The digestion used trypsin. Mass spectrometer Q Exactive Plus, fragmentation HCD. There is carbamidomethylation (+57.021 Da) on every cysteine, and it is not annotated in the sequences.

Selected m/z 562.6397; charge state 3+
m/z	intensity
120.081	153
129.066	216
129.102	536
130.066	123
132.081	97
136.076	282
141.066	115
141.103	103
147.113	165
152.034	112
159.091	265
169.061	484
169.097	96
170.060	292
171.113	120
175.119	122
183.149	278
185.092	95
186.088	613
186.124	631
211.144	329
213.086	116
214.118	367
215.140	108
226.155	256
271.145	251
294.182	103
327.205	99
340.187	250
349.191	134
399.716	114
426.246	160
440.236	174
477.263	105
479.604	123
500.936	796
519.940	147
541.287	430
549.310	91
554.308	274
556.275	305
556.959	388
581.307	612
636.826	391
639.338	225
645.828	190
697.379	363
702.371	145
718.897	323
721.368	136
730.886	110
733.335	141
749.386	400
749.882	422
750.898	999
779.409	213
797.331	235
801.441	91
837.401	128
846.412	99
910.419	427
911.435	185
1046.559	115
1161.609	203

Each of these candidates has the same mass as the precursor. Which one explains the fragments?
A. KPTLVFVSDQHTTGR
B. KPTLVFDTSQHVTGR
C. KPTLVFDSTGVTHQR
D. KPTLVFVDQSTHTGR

Answer: C

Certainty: very high
Fragment assignments:
120.081 immonium F
175.119 y1
226.155 b2
271.145 y4 2+
327.205 b3
340.187 y6-H2O 2+
349.191 y6 2+
399.716 y7 2+
440.236 y3
519.940 y14 3+
541.287 y4
556.959 parent-NH3 3+
697.379 y6
730.886 y13 2+
779.409 y14 2+
801.441 b7
1046.559 b10